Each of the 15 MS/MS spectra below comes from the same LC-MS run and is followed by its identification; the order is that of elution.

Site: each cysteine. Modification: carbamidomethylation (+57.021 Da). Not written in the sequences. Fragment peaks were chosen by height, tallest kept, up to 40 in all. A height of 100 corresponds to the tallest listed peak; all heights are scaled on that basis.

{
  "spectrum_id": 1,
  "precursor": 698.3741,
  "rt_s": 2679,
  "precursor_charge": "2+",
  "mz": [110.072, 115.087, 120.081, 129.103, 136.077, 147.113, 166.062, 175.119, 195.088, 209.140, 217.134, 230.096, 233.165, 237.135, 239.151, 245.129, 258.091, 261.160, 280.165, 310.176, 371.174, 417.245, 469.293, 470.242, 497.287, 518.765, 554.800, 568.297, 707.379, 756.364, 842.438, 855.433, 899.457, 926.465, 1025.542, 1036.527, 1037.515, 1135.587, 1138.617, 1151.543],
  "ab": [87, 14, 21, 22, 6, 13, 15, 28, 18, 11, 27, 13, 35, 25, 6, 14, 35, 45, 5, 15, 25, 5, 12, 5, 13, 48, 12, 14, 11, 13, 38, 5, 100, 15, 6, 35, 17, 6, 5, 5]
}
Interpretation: FIVHGPQAELER
Conf.: 99%
Assigned peaks: y8 at 899.457, immonium H at 110.072, y9^2+ at 518.765, b2 at 261.160, y7 at 842.438, a2 at 233.165, y9 at 1036.527, y1 at 175.119, int VH at 237.135, immonium F at 120.081, int HG at 195.088, y10^2+ at 568.297, b4 at 497.287, a4 at 469.293, int VH-28 at 209.140, y10 at 1135.587, y3 at 417.245

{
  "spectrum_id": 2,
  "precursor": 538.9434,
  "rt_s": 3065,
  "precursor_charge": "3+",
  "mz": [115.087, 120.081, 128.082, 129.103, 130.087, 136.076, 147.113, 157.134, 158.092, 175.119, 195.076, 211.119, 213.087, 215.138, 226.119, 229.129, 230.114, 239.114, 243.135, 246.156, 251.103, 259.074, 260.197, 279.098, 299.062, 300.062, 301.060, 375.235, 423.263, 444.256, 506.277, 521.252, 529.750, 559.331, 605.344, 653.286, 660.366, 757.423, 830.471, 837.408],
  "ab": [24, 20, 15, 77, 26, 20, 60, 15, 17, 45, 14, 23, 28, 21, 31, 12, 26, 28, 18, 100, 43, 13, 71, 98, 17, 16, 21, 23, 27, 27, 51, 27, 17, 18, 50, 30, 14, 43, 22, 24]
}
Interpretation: LETQTPDPQVMVTR
Conf.: 90%
Assigned peaks: y4 at 506.277, y5 at 605.344, y1 at 175.119, y3 at 375.235, a2 at 215.138, b2 at 243.135, y1-17 at 158.092

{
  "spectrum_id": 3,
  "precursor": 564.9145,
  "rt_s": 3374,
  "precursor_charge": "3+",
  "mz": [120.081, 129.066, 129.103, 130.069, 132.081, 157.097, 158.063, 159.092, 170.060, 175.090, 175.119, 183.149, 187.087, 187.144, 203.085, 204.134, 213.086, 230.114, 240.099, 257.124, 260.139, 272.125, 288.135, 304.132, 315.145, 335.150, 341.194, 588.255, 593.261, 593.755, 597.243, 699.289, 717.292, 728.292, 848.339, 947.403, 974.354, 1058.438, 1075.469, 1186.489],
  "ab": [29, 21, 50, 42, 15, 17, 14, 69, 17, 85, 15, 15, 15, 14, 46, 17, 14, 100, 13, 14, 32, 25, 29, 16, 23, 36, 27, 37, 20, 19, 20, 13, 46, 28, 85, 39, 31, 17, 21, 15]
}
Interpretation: MATWQQVMESCHGK
Conf.: 99%
Assigned peaks: y7 at 848.339, a2 at 175.090, immonium W at 159.092, y1-18 at 129.103, b2 at 203.085, y6 at 717.292, y8 at 947.403, y5 at 588.255, int TW-28 at 260.139, int TW at 288.135, y3 at 341.194, int WQ at 315.145, y9 at 1075.469, y10-18^2+ at 593.261, y10-17^2+ at 593.755, y9-17 at 1058.438, y2 at 204.134, b3 at 304.132, y10-17 at 1186.489, int QQ at 257.124, y6-18 at 699.289

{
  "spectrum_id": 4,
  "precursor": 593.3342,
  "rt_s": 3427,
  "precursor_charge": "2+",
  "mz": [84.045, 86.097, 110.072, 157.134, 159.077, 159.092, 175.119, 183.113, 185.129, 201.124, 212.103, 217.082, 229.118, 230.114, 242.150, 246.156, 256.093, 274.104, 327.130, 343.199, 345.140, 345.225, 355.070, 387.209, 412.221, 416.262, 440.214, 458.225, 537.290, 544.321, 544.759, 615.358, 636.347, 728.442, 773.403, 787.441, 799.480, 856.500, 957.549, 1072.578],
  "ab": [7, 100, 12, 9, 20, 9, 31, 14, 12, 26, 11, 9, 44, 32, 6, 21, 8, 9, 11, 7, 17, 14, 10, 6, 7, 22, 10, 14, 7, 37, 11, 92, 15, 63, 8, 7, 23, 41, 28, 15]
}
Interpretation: LDTGALAQAVAR
Conf.: 99%
Assigned peaks: immonium L/I at 86.097, y6 at 615.358, y7 at 728.442, b2 at 229.118, y9 at 856.500, y5 at 544.321, int TGA at 230.114, y1 at 175.119, y10 at 957.549, a2 at 201.124, y8 at 799.480, y4 at 416.262, y2 at 246.156, int TG at 159.077, int DTGA at 345.140, y11 at 1072.578, y3 at 345.225, b5 at 458.225, int AL at 185.129, int TGA-18 at 212.103, b5-18 at 440.214, int AL-28 at 157.134, int DTG at 274.104, int DT at 217.082, int DTG-18 at 256.093, immonium Q-17 at 84.045, int TGAL at 343.199, int GAL at 242.150

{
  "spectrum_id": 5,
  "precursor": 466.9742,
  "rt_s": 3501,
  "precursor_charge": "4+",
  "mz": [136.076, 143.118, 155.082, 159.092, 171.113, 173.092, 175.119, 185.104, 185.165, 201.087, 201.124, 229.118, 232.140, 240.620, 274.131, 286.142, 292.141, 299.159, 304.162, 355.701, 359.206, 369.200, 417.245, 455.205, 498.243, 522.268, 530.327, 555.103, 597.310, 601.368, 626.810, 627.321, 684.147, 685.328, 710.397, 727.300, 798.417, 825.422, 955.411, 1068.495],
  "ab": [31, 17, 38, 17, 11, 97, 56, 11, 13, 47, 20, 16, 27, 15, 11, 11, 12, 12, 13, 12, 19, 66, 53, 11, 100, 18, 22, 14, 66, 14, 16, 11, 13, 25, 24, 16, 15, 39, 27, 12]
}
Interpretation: AEGPHFCAGLDLVEHGR
Conf.: 99%
Assigned peaks: y4 at 498.243, a2 at 173.092, y3 at 369.200, y5 at 597.310, y1 at 175.119, b2 at 201.087, y7 at 825.422, int GP at 155.082, y2 at 232.140, y6 at 710.397, int LD-28 at 201.124, int GL-28 at 143.118, int LD at 229.118, y4-18^2+ at 240.620, y5^2+ at 299.159, int GPH at 292.141, y6^2+ at 355.701, int GL at 171.113, int GLD at 286.142, y3^2+ at 185.104

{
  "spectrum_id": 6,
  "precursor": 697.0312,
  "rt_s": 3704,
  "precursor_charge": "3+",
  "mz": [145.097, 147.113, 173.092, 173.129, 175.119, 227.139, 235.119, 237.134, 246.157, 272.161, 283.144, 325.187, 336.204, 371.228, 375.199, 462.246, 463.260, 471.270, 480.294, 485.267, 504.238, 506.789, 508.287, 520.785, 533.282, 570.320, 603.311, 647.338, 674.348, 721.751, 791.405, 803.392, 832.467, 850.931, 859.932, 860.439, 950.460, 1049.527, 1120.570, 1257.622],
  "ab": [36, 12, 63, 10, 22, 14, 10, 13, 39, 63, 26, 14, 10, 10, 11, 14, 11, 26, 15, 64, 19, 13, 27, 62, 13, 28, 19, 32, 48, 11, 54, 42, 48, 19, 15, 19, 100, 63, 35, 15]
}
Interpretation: TAVVHPVQHAVFEAVEEAR
Conf.: 99%
Assigned peaks: y8 at 950.460, b9^2+ at 485.267, b3 at 272.161, y9 at 1049.527, b2 at 173.092, b10^2+ at 520.785, y14^2+ at 791.405, b8 at 832.467, y6 at 674.348, y7 at 803.392, y2 at 246.157, a2 at 145.097, y10 at 1120.570, b11^2+ at 570.320, b5 at 508.287, y1 at 175.119, y15^2+ 13C at 860.439, y15-18^2+ at 850.931, y4 at 504.238, y5 at 603.311, y15^2+ at 859.932, y11 at 1257.622, a5 at 480.294, int PVQ at 325.187, int HPVQ at 462.246, int VH at 237.134, int PVQHA at 533.282, y3 at 375.199, int VVH at 336.204, b4 at 371.228, int HP at 235.119

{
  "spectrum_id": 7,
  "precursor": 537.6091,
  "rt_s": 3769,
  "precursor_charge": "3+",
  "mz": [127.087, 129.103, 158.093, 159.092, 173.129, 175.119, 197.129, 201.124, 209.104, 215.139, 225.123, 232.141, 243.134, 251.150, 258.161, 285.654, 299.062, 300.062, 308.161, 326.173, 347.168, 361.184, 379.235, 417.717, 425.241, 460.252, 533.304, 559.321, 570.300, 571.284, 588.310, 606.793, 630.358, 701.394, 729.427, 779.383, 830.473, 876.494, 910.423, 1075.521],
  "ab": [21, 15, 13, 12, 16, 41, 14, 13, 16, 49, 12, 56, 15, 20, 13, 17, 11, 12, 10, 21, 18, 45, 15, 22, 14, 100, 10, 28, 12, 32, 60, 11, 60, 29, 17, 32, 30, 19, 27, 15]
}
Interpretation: VWLHNEMLQVEGR
Conf.: 99%
Assigned peaks: y4 at 460.252, y5 at 588.310, y2 at 232.141, y3 at 361.184, y1 at 175.119, b6 at 779.383, y5-17 at 571.284, y6 at 701.394, b7 at 910.423, int LH at 251.150, y5-18^2+ at 285.654, y9 at 1075.521, y1-17 at 158.093, a2 at 258.161, y5-18 at 570.300, immonium W at 159.092, y10^2+ at 606.793

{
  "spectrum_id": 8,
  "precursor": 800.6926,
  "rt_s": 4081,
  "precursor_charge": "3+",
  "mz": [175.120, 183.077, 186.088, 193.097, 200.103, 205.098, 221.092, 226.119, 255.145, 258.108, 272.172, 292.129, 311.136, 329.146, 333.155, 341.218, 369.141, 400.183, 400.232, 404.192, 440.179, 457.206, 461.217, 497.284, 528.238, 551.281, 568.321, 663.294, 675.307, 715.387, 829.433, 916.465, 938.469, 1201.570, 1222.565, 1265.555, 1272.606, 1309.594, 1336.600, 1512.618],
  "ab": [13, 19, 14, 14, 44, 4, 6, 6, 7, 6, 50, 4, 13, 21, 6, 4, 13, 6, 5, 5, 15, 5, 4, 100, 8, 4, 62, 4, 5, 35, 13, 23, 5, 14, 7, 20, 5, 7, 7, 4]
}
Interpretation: AQEAGAFGFGQASDM[Oxidation]SNFAPQPR
Conf.: 99%
Assigned peaks: y4 at 497.284, y5 at 568.321, y2 at 272.172, b2 at 200.103, y6 at 715.387, y8 at 916.465, b3 at 329.146, y11 at 1265.555, b2-17 at 183.077, b5-17 at 440.179, int GQ at 186.088, y11-64 at 1201.570, b3-18 at 311.136, y1 at 175.120, y7 at 829.433, b6 at 528.238, y12 at 1336.600, y2-17 at 255.145, int FGQ at 333.155, int PQ at 226.119, int QE at 258.108, b4 at 400.183, b7 at 675.307, y12-64 at 1272.606, b5 at 457.206, int FGQA at 404.192, y3 at 400.232, int FG at 205.098

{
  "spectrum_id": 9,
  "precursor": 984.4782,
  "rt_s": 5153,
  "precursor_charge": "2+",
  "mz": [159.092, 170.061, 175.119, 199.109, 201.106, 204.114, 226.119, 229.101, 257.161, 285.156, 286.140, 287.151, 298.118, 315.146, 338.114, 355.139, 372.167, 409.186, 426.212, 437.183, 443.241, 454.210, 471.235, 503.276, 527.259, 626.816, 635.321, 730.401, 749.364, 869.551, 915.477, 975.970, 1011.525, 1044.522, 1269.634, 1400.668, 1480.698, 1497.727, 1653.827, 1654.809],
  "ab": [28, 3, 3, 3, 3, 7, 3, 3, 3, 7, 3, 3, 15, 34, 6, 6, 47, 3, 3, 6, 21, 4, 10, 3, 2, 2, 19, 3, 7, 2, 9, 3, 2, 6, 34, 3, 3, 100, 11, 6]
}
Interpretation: WQGVPMPQEGQNLAWAR
Conf.: 99%
Assigned peaks: y13 at 1497.727, b3 at 372.167, b2 at 315.146, y11 at 1269.634, immonium W at 159.092, a4 at 443.241, y11^2+ at 635.321, b2-17 at 298.118, y15 at 1653.827, b4 at 471.235, y8 at 915.477, y13^2+ at 749.364, int QGV at 285.156, b3-17 at 355.139, y9 at 1044.522, b4-17 at 454.210, y1 at 175.119, int PQ at 226.119, y4 at 503.276, y13-17 at 1480.698, y12 at 1400.668, prec-17^2+ at 975.970, int PM-28 at 201.106, int PM at 229.101, y6 at 730.401, a2 at 287.151

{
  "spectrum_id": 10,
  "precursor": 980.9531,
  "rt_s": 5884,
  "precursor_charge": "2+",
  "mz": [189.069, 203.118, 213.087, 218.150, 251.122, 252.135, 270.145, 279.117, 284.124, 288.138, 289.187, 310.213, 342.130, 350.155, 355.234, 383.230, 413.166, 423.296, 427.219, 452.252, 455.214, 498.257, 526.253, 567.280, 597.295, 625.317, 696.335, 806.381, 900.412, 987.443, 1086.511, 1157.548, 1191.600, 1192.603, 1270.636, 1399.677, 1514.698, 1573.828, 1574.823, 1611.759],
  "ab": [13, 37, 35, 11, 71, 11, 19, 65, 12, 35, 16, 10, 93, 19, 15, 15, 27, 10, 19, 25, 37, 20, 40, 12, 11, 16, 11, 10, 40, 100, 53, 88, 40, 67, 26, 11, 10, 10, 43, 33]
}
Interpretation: FMAPDEIAVSGFEDYAAK
Conf.: 99%
Assigned peaks: y9 at 987.443, int PDE at 342.130, y11 at 1157.548, a2 at 251.122, b2 at 279.117, y10 at 1086.511, y8 at 900.412, int PDEIA at 526.253, int PDEI at 455.214, int PD at 213.087, y15 at 1611.759, int APDE at 413.166, y12 at 1270.636, y4 at 452.252, b3 at 350.155, int PDEIAV at 625.317, y3 at 289.187, y5 at 567.280, int APD at 284.124, y2 at 218.150, y13 at 1399.677, y15^2+ at 806.381, y14 at 1514.698

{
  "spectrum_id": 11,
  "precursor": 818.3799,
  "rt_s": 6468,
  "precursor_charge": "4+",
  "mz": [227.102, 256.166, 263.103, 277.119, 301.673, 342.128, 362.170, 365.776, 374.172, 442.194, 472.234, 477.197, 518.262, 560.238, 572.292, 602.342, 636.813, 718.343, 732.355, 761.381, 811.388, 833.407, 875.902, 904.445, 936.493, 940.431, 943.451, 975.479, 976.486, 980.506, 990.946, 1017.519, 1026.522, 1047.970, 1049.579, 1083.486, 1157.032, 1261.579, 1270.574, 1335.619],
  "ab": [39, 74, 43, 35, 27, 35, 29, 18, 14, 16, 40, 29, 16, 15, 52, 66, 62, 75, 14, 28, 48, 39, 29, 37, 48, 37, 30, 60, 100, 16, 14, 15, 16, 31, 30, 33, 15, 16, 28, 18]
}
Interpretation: GVVFDVDPEFANTEEWYESIPEDSRPSR
Conf.: 99%
Assigned peaks: y12^2+ at 718.343, b3 at 256.166, y5 at 602.342, y11^2+ at 636.813, y10^2+ at 572.292, y13^2+ at 811.388, int FD at 263.103, y8^2+ at 472.234, int PE at 227.102, y15^2+ at 940.431, int EF at 277.119, int DPE at 342.128, y18^2+ at 1083.486, y17^2+ at 1047.970, y8 at 943.451, y14^2+ at 875.902, int VFD at 362.170, int FDVD at 477.197, y5^2+ at 301.673, y21-17^2+ at 1261.579, b5 at 518.262, y19^2+ at 1157.032, b7 at 732.355, int PEF at 374.172, y16^2+ at 990.946

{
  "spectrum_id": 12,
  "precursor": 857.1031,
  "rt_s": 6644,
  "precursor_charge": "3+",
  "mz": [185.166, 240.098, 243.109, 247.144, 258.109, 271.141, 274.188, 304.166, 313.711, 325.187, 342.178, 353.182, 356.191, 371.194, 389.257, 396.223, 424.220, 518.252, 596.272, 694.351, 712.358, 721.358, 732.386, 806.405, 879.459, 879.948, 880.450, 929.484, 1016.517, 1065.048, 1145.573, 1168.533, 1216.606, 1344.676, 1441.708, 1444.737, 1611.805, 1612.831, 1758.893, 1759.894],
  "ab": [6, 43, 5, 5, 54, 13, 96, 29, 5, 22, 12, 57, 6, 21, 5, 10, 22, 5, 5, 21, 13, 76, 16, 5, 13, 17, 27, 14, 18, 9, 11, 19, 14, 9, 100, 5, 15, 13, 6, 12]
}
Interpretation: EQLAGNVVFGLPGAAEHFTLEDVR
Conf.: 99%
Assigned peaks: y13 at 1441.708, y2 at 274.188, y13^2+ at 721.358, b3-18 at 353.182, b2 at 258.109, b2-18 at 240.098, int VFG at 304.166, y16^2+ 13C at 880.450, b4-18 at 424.220, int GLPG at 325.187, b7-18 at 694.351, b3 at 371.194, y8 at 1016.517, y16^2+ at 879.948, y6 at 732.386, y15 at 1611.805, y17^2+ at 929.484, y10 at 1216.606, y7 at 879.459, b7 at 712.358, int GNV at 271.141, int AGNV at 342.178, y16 13C at 1759.894, y9 at 1145.573, y12 at 1344.676, y16 at 1758.893, int LAGN at 356.191, y4 at 518.252, b6-17 at 596.272, y15^2+ at 806.405, int VF at 247.144, int AGN at 243.109

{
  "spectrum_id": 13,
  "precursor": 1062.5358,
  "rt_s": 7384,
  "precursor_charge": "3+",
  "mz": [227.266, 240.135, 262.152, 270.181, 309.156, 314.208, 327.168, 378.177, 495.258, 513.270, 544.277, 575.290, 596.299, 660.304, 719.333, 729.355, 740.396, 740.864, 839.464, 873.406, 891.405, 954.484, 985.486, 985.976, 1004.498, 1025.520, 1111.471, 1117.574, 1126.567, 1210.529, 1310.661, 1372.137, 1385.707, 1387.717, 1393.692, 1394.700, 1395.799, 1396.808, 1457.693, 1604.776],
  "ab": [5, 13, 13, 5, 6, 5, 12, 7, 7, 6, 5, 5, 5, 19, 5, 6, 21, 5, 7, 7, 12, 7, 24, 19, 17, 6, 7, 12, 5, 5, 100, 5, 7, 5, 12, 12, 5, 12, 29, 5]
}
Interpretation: EALTFDDVLLVPAASSVM[Oxidation]PSTADVTTYVTR
Conf.: 90%
Assigned peaks: y12 at 1310.661, y13 at 1457.693, y19^2+ at 985.486, y6 at 740.396, b9 at 1004.498, int PAA at 240.135, y13-64 13C at 1394.700, y13-64 at 1393.692, b10 at 1117.574, int PAAS at 327.168, b8 at 891.405, y7 at 839.464, b8-18 at 873.406, y8 at 954.484, y13^2+ at 729.355, y9 at 1025.520, y9^2+ at 513.270, y10 at 1126.567, b5-18 at 544.277

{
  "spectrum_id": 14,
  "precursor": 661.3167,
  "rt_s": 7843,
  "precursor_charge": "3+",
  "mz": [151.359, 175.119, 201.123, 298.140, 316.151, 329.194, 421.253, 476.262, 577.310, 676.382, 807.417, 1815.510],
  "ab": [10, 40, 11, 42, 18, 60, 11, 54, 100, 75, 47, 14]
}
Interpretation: DSLMAALESGAEMVTFPGR
Conf.: 90%
Assigned peaks: y5 at 577.310, y6 at 676.382, y3 at 329.194, y4 at 476.262, y7 at 807.417, b3-18 at 298.140, y1 at 175.119, b3 at 316.151, int SL at 201.123

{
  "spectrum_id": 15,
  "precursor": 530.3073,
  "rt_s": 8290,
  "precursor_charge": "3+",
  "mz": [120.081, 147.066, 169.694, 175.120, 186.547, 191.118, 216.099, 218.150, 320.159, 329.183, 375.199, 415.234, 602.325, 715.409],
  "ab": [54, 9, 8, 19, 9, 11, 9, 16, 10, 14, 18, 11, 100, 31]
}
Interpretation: FATIISQLLAGVAER
Conf.: 90%
Assigned peaks: y6 at 602.325, immonium F at 120.081, y7 at 715.409, y1 at 175.120, y3 at 375.199, int ISQ at 329.183, a2 at 191.118, b4-18 at 415.234, b3 at 320.159, int SQ at 216.099

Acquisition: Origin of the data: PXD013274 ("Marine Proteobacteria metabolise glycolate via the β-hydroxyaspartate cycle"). Material from Paracoccus denitrificans PD1222 was analysed. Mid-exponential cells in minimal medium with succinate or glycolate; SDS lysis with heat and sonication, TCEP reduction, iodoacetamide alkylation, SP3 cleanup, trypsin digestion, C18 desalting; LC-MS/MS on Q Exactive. Sample conditions: strain: PD1222; material: cells; time: mid-exponential phase; extract: SDS lysate, tryptic peptides (SP3). Digestion protease: trypsin. The instrument used was Q Exactive.